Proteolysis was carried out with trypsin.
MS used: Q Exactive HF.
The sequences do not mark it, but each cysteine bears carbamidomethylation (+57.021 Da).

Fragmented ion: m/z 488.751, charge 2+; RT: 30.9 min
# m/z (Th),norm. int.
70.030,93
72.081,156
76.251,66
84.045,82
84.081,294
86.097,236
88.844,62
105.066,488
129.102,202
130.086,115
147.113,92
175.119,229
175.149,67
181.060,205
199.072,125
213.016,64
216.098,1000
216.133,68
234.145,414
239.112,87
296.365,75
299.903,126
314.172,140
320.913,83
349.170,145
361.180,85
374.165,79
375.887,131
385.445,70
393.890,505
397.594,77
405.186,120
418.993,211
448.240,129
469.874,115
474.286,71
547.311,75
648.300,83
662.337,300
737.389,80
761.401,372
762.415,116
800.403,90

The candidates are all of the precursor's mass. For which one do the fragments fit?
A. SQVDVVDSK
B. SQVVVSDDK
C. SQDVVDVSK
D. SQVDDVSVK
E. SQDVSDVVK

Option A: SQVDVVDSK.

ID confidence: near certain, 99%
Explained peaks: imm(V) (72.081); imm(Q-17) (84.045); imm(K-17) (84.081); y1-18 (129.102); y1-17 (130.086); y1 (147.113); b2-17 (199.072); b2 (216.098); y2-18 (216.133); y2 (234.145); internal-VDV (314.172); y3 (349.170); y4 (448.240); y5 (547.311); y6 (662.337); y7 (761.401)